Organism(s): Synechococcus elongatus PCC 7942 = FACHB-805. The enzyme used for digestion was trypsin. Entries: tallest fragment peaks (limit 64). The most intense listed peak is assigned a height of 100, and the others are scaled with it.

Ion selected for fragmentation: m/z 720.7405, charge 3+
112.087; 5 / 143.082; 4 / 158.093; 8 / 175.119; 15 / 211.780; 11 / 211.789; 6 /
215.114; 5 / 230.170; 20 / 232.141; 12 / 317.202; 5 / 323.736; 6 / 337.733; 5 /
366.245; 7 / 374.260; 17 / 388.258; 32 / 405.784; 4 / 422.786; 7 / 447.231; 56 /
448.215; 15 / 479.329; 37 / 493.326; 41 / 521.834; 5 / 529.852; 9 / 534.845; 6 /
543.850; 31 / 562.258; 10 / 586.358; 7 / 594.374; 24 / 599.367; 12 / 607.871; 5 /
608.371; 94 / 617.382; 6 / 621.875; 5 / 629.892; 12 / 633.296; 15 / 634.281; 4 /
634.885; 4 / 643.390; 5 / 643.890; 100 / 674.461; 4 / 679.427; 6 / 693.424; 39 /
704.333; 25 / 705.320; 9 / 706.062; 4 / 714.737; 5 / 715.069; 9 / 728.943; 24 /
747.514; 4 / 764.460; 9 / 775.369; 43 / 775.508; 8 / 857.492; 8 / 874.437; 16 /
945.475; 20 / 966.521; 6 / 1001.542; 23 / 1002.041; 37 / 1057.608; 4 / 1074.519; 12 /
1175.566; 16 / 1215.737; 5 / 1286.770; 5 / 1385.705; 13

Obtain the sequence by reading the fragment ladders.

The precursor's neutral mass is 2159.200 Da, given m/z 720.7405 and charge 3+.

y series read C-terminus first; origin at water plus a proton (19.018):
y1 175.119: +156.101 = R
y2 232.141: +57.022 = G
y4 447.231: +215.090 = a mass that would fit N + T, or Q + S
y5 562.258: +115.027 = D
y6 633.296: +71.038 = A
y7 704.333: +71.037 = A
y8 775.369: +71.036 = A
y9 874.437: +99.068 = V
y10 945.475: +71.038 = A
y11 1074.519: +129.044 = E
y12 1175.566: +101.047 = T
y14 1385.705: +210.139 = a mass that would fit L/I + P
Subtracting the last y ion from MH+: 774.50 = an unassigned stretch

b ladder as read from the N-terminus, with a proton (1.007) as the base:
b1 317.202: +316.195 = S with the terminal +229.16
b2 674.461: +357.259 = K(+229.16)
b3 775.508: +101.047 = T
b(n) 1215.737: +440.229 = an unassigned stretch
b(n) 1286.770: +71.033 = A

These steps get as far as (+229.16)-SK(+229.16)T(210.139 Da)TEAVAAAD(215.090 Da)GR, leaving the gaps open.

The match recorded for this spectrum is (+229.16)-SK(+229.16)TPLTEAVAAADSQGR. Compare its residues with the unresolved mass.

PL weighs 210.137, for the gap of 210.139.
SQ weighs 215.091, for the gap of 215.090.
Total: 2159.195 Da calculated, 2159.200 Da from the precursor.

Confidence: near certain
Fragment annotation: 112.087 Imm-R-NH3, 143.082 internal-AA, 158.093 y1-NH3+, 175.119 y1+, 215.114 y2-NH3+, 230.170 cleaved tag, 232.141 y2+, 317.202 b1+, 337.733 b2++, 388.258 b3++, 447.231 y4+, 493.326 b5++, 534.845 b6-H2O++, 543.850 b6++, 562.258 y5+, 599.367 b7-H2O++, 608.371 b7++, 633.296 y6+, 634.885 b8-H2O++, 643.890 b8++, 674.461 b2+, 693.424 b9++, 704.333 y7+, 714.737 precursor-H2O+++, 715.069 precursor-NH3+++, 728.943 b10++, 747.514 a3+, 764.460 b11++, 775.369 y8+, 775.508 b3+, 857.492 b13++, 874.437 y9+, 945.475 y10+, 1074.519 y11+, 1175.566 y12+, 1215.737 b7+, 1286.770 b8+, 1385.705 y14+